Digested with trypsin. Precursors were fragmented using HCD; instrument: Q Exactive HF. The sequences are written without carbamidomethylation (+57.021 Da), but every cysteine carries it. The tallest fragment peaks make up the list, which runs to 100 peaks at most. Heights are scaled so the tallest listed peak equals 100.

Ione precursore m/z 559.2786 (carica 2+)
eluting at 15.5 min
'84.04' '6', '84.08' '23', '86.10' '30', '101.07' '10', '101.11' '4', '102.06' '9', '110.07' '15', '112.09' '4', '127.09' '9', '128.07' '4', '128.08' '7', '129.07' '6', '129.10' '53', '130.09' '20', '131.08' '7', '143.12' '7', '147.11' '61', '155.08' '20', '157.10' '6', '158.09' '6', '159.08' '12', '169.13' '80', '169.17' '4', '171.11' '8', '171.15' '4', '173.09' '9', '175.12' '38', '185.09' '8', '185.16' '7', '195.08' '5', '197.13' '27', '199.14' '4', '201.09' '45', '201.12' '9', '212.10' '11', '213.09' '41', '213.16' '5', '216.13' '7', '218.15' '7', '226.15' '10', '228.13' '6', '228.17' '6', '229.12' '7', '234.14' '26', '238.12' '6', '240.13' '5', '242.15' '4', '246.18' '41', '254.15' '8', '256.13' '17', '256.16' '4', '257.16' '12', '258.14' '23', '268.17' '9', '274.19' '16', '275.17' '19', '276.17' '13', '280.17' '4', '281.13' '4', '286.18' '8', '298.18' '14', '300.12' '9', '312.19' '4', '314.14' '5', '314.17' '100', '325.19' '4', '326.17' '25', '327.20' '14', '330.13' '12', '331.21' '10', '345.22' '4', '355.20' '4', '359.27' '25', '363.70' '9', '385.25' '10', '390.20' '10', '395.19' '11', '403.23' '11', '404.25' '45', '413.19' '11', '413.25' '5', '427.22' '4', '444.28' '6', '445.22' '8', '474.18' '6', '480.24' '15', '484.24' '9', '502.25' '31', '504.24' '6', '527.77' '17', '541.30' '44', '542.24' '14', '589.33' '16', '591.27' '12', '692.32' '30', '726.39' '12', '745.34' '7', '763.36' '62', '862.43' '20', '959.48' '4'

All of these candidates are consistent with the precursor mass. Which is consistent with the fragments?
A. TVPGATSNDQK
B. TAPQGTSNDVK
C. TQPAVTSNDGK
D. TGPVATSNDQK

D - TGPVATSNDQK. The counts of b and y ions that match are 10 for A, 3 for B, 1 for C and 13 for D.

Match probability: 0.99
Assignments: 84.04 (imm(Q-NH3)), 84.08 (imm(K-NH3)), 101.07 (imm(Q)), 101.11 (imm(K)), 129.10 (y1-H2O), 130.09 (y1-NH3), 131.08 (a2), 147.11 (y1), 159.08 (b2), 228.13 (a3), 238.12 (b3-H2O), 254.15 (int GPV), 256.13 (b3), 257.16 (y2-H2O), 258.14 (y2-NH3), 268.17 (int PVA), 275.17 (y2), 325.19 (int GPVA), 327.20 (a4), 355.20 (b4), 390.20 (y3), 480.24 (y9²⁺), 504.24 (y4), 591.27 (y5), 692.32 (y6), 745.34 (y7-H2O), 763.36 (y7), 862.43 (y8), 959.48 (y9)